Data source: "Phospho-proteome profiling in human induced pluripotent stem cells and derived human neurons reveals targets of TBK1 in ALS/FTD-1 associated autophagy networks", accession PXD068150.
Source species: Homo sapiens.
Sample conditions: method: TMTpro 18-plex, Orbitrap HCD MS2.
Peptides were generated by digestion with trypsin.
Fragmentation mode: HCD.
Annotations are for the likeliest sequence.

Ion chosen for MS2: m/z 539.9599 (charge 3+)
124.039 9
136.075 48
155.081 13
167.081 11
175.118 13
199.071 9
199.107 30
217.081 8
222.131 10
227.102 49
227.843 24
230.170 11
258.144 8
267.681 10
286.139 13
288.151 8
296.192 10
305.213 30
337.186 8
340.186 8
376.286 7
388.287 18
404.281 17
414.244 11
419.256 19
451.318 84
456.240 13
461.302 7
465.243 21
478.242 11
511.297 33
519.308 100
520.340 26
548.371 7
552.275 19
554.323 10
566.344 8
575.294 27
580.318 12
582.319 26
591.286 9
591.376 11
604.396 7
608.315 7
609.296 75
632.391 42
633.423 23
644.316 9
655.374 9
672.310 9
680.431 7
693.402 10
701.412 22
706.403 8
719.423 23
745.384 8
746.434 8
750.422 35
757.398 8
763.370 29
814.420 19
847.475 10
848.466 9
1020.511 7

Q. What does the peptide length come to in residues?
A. Length: 9 residues.

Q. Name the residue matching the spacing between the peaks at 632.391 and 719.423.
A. The gap comes to 87.032. The residue that fits is serine (S), residue mass 87.032.

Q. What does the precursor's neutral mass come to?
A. Subtract 1.00728 from the m/z and multiply the result by 3: 1616.858 Da.

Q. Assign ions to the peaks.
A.
ion	m/z
b2	519.308
y1	451.318
b3	632.391
whole tag	305.213
b4	719.423
b4-H2O	701.412
b1	404.281
y3-CH4SO	591.376
y3	655.374
b5	848.466
y4-CH4SO	706.403
a3	604.396
a1	376.286
b7	1020.511

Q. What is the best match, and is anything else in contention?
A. [+304.2071]-VDISEDGM[+15.9949]K[+304.2071]
Match confidence: 99%
Runners-up: none found

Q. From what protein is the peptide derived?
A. Replication factor C subunit 5 (RFC5, P40937), residues 195 to 203.